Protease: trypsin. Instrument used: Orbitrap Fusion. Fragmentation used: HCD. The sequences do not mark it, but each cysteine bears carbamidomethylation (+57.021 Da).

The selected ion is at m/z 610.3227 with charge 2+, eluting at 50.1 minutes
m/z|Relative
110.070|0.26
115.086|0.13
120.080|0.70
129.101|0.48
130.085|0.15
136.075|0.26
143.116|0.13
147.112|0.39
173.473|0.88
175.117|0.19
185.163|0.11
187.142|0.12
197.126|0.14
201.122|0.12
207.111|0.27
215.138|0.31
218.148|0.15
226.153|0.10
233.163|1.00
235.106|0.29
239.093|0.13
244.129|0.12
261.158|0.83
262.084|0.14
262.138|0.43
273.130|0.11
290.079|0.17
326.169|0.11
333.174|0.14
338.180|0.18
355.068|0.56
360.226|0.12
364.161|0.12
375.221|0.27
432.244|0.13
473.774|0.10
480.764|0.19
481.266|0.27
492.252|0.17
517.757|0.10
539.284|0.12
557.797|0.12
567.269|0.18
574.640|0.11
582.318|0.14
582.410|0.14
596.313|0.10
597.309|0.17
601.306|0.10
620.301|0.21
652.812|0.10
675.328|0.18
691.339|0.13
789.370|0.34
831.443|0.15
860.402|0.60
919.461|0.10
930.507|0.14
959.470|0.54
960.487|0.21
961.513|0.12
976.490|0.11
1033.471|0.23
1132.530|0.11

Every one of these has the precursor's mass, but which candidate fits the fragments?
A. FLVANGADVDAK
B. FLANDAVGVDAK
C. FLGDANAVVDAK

A, i.e. FLVANGADVDAK. Matches (b and y ions) = 10 for A, 6 for B and 6 for C.

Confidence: firm, 99%
What each peak is:
  120.080 imm. F
  129.101 y1-H2O
  130.085 y1-NH3
  147.112 y1
  201.122 y2-NH3
  218.148 y2
  233.163 a2
  261.158 b2
  333.174 y3
  360.226 b3
  432.244 y4
  601.306 parent-H2O++
  675.328 y7
  789.370 y8
  860.402 y9
  959.470 y10